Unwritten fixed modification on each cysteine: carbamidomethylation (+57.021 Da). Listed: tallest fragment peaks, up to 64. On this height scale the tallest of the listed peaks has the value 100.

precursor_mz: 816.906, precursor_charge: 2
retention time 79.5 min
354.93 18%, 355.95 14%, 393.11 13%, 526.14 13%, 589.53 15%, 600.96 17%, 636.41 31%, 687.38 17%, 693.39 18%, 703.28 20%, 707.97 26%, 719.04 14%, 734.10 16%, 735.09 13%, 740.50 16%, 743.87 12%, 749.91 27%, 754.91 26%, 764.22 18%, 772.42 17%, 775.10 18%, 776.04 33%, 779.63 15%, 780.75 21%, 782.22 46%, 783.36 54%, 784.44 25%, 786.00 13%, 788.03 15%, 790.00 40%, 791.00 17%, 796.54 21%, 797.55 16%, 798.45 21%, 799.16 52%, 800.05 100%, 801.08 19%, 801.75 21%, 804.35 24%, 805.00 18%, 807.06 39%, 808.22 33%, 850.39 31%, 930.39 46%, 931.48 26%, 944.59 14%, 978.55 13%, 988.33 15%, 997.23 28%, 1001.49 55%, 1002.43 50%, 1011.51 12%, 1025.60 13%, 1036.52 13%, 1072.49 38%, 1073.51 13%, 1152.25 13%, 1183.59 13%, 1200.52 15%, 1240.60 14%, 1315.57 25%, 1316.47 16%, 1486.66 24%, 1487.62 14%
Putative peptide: FAVDQAAFFDQFVK
Match confidence: 99%
Formula: C79H109N17O21
Intensity explained: 33%
Cleavages seen: 10 of 13
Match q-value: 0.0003
Precursor neutral mass: 1631.797 Da
Peak identities: [(1001.49, "y8+"), (783.36, "y6+"), (930.39, "y7+"), (1072.49, "y9+"), (850.39, "b8+"), (636.41, "y5+"), (707.97, "y12++"), (931.48, "y7+ isotope"), (784.44, "y6+ isotope"), (1315.57, "y11+"), (1486.66, "b13+"), (703.28, "b7+"), (600.96, "y10++"), (1316.47, "y11+ isotope"), (1200.52, "y10+"), (1487.62, "b13+ isotope"), (1240.60, "b11+"), (1073.51, "y9+ isotope"), (393.11, "y3+")]

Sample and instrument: Enzyme used for proteolysis: trypsin. The experiment used CID for fragmentation. Fragments were measured at unit resolution, so match them within 0.5 m/z.